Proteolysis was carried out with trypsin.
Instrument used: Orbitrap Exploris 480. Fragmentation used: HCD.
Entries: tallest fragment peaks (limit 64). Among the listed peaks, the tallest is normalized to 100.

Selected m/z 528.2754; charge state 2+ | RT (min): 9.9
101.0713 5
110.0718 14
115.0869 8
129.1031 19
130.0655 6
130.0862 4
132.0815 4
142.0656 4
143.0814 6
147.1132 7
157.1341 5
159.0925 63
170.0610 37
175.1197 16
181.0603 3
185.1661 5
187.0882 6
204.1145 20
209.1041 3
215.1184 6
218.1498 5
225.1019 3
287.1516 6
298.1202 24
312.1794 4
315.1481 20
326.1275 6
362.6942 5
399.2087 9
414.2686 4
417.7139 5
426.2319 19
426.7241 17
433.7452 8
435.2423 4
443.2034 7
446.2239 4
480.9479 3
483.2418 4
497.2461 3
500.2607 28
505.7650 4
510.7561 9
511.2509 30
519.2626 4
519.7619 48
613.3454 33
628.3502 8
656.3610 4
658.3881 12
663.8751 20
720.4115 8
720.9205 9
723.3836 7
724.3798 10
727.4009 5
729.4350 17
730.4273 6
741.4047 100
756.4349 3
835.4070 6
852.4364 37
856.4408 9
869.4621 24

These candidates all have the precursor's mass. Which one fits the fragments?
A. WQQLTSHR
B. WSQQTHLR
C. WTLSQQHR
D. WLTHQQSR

Which one? A, WQQLTSHR.

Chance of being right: 0.99
Marked peaks: 101.07 immonium Q | 110.07 immonium H | 159.09 immonium W | 175.12 y1 | 287.15 a2 | 298.12 b2-NH3 | 312.18 y2 | 315.15 b2 | 362.69 y6-NH3^2 | 399.21 y3 | 426.23 y7-H2O^2 | 426.72 y7-NH3^2 | 443.20 b3 | 500.26 y4 | 519.76 precursor-NH3^2 | 613.35 y5 | 724.38 y6-NH3 | 741.40 y6 | 852.44 y7-NH3 | 869.46 y7